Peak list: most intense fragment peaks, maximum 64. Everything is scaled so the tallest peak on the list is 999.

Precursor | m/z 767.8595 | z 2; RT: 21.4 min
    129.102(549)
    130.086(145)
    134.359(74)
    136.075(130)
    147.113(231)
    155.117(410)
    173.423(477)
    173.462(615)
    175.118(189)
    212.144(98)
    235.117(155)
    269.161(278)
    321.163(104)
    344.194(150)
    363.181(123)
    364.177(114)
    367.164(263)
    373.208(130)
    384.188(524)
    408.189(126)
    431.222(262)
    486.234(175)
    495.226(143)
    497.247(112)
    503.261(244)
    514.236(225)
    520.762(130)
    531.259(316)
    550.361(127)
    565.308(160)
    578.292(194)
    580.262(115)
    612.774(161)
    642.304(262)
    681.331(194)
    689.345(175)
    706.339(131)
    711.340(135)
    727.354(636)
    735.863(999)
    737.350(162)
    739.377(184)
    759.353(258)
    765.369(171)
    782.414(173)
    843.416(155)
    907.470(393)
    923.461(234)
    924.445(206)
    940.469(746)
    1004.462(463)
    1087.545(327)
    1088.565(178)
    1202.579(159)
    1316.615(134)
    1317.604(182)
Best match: (+26)-KNDFPHQFSGGM(ox)K, 40%; alternatively none of these, 60%
Annotation:
129.10 → y1-H2O+
130.09 → y1-NH3+
147.11 → y1+
155.12 → b1+
269.16 → b2+
344.19 → y4-CH4SO+
363.18 → int PHQ
367.16 → b3-NH3+
384.19 → b3+
408.19 → y4+
431.22 → y5-CH4SO+
495.23 → y5+
503.26 → a4+
531.26 → b4+
578.29 → y6-CH4SO+
612.77 → b11-NH3++
735.86 → parent-CH4SO++
759.35 → parent-NH3++
765.37 → b6+
843.42 → y8-CH4SO+
940.47 → y9-CH4SO+
1004.46 → y9+

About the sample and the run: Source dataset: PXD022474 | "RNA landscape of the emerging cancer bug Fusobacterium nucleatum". The biological source of the sample is Fusobacterium nucleatum subsp. nucleatum ATCC 23726. The sample: strain: ATCC 23726. For digestion, trypsin was used. Recorded with HCD fragmentation (instrument: Orbitrap Fusion).